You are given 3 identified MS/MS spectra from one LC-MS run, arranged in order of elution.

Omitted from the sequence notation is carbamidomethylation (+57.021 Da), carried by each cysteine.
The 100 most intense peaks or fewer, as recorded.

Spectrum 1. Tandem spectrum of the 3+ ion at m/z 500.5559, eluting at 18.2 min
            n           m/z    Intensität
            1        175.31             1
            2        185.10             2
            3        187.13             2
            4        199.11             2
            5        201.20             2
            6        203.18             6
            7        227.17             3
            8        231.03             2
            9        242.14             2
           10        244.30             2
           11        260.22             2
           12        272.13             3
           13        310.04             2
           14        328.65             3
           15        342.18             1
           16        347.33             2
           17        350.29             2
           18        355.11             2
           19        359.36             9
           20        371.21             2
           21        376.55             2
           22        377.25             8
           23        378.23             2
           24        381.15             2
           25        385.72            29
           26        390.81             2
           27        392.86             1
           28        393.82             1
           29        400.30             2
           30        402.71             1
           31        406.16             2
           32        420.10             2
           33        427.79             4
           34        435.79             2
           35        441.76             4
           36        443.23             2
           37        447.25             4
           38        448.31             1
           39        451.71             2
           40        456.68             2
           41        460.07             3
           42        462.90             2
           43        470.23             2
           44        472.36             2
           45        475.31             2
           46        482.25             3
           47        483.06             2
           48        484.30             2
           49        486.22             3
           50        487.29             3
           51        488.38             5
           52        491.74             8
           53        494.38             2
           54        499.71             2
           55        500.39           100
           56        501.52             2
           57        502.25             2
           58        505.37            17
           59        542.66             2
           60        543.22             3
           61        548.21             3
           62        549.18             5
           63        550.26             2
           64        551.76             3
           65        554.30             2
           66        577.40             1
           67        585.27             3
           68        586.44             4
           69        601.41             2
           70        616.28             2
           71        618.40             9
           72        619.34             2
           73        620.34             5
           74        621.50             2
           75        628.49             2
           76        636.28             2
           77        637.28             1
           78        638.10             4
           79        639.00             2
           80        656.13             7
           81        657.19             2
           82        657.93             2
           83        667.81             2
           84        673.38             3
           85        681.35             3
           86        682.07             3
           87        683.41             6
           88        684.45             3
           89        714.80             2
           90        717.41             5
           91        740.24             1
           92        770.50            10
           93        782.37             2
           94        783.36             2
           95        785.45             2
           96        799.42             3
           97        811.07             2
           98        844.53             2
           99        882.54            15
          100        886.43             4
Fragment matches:
505.37  y4+
618.40  y5+ +I
844.53  y7+ +PE
187.13  b2+ +AN[Deamidated]
381.15  b4+ +GH
656.13  b6+ +CD
328.65  b6++
882.54  b8+ +PE
441.76  b8++
488.38  y4-NH3+
227.17  b3-NH3+
377.25  y3+ or b7++
619.34  y5+ isotope
657.19  b6+ isotope
Leading candidate: AN[Deamidated]GHCDPEIQTTR
Est. probability: 0.95
Other candidates: none close
Mods: deamidation on N2 | Explained intensity: 19% | Bond coverage: 5 of 12 | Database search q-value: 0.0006

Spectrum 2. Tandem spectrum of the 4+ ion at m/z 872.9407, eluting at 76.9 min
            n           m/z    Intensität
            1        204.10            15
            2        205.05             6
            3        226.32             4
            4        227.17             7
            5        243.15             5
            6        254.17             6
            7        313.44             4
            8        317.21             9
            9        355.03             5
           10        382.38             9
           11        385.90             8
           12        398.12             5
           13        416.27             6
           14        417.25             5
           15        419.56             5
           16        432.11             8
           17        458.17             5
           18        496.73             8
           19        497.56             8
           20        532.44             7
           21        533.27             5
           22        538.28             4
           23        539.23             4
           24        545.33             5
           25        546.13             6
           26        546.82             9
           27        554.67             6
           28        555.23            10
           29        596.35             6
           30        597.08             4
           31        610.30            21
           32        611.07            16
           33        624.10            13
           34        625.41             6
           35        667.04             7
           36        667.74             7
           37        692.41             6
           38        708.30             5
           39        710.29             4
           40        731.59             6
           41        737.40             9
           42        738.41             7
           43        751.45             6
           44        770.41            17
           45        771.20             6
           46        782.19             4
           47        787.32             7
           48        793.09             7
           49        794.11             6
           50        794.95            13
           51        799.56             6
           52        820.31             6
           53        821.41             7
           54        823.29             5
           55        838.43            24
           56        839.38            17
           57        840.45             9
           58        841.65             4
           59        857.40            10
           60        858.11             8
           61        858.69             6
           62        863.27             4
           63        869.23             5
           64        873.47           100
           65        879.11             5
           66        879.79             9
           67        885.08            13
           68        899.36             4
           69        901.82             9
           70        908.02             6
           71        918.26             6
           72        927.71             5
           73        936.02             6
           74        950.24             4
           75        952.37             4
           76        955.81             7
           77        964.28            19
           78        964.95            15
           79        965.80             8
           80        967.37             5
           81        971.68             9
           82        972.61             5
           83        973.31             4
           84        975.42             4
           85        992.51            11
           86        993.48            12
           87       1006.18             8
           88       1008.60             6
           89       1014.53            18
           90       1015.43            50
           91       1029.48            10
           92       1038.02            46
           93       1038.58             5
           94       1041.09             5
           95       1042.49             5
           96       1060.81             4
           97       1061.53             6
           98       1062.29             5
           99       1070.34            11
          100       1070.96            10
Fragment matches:
204.10  y2+ +GK
317.21  y3+ +I
416.27  y4+ +V
545.33  y5+ +E
770.41  y7+ +PQ
857.40  y8+ +S
964.28  y18++
1014.53  y19++ +T
227.17  b2+ +PE
737.40  b6+
838.43  b7+ +T
992.51  b9+ +PG
496.73  b9++
610.30  b11++ +VQ
667.04  b12++ +L
964.95  b18++
624.10  y17+++ or b5+
Leading candidate: PEFLHLTPGVQLETGGDHLGQQYNSPQEVIGK
Est. probability: 0.99
Other candidates: none close
Mods: none | Explained intensity: 23% | Bond coverage: 15 of 31 | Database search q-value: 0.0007

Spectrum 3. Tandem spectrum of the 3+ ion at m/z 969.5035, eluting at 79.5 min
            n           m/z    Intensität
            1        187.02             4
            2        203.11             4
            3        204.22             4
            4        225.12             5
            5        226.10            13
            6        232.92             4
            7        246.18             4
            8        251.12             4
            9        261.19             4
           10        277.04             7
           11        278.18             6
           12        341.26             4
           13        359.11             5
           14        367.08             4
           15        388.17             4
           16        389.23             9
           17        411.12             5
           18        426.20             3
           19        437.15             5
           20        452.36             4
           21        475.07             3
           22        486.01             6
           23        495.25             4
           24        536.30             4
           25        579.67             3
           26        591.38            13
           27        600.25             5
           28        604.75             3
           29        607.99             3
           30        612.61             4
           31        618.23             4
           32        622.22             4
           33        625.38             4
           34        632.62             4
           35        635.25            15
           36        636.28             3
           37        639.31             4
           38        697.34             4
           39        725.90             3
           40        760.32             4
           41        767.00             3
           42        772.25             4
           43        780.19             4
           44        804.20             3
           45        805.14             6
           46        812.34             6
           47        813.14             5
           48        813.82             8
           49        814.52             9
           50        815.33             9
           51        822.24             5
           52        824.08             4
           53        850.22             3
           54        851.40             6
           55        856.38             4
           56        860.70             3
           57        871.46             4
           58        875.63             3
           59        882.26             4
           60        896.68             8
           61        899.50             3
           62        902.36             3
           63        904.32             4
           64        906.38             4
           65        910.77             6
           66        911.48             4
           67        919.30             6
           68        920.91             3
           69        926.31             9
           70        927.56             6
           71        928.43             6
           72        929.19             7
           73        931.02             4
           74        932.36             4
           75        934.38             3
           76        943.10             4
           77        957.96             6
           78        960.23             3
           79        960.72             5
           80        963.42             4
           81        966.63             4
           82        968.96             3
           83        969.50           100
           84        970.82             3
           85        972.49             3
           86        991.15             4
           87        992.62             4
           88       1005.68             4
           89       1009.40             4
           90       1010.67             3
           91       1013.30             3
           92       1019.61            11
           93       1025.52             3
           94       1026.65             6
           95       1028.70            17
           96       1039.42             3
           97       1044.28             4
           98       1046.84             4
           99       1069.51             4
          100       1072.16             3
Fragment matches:
203.11  y2+ +LA
591.38  y5+ +PQY
851.40  y7+ +PY
225.12  b2+ +HS
536.30  b5+ +PTL
635.25  b6+ +V
1028.70  b20++
805.14  b23+++ +PYP
636.28  b6+ isotope
Leading candidate: HSPTLVPTATKPDAVQPDSLPYPQYLA
Est. probability: 0.99
Other candidates: none close
Mods: none | Explained intensity: 12% | Bond coverage: 7 of 26 | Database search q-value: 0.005 | Peptide ends: one end was not made by the enzyme

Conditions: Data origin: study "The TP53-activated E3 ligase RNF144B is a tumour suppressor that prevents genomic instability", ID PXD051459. Source species: Mus musculus. Sample details: material: oncogene-expressing (E1A, HRas G12V) mouse embryonic fibroblasts; genotype: control shRNA (Renilla); medium: DMEM with 10% FBS. Digest: trypsin. How were the spectra acquired? On Orbitrap Eclipse, using HCD. Fragments were measured at unit resolution, so match them within 0.5 m/z.